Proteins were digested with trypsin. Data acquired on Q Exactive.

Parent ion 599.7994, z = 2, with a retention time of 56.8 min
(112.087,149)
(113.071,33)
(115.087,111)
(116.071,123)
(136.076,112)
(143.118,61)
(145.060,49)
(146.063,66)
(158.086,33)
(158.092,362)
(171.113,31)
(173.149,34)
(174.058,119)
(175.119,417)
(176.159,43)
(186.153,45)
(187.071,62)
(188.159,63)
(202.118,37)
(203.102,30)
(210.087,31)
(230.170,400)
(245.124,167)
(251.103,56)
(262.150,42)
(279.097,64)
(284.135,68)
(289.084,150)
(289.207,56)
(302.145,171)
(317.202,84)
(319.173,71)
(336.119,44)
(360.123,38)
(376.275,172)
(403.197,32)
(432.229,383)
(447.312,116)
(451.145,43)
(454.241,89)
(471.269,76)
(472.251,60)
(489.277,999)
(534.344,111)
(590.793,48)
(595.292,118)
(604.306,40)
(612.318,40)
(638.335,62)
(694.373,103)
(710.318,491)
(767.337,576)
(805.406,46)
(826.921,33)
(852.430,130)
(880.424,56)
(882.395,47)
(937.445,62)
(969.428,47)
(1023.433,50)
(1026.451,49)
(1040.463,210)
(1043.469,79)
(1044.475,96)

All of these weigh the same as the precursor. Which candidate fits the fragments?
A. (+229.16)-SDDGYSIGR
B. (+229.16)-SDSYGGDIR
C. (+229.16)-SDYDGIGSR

Option C: (+229.16)-SDYDGIGSR. In terms of matched b and y ions, the counts are 5 for A, 4 for B and 13 for C.

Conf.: firm, 99%
What each peak is:
- Imm-R-NH3, 112.087
- Imm-Y, 136.076
- GI-CO internal, 143.118
- GS internal, 145.060
- y1-NH3, 158.092
- GI internal, 171.113
- y1, 175.119
- whole tag, 230.170
- y2-NH3, 245.124
- DY-CO internal, 251.103
- y2, 262.150
- DY internal, 279.097
- a1, 289.207
- y3-NH3, 302.145
- b1, 317.202
- y3, 319.173
- YDG internal, 336.119
- b2, 432.229
- DYDG internal, 451.145
- y5-H2O, 471.269
- y5-NH3, 472.251
- y5, 489.277
- prec-H2O++, 590.793
- b3, 595.292
- y6, 604.306
- b4, 710.318
- b5, 767.337
- a6, 852.430
- b6, 880.424
- y8, 882.395
- b7, 937.445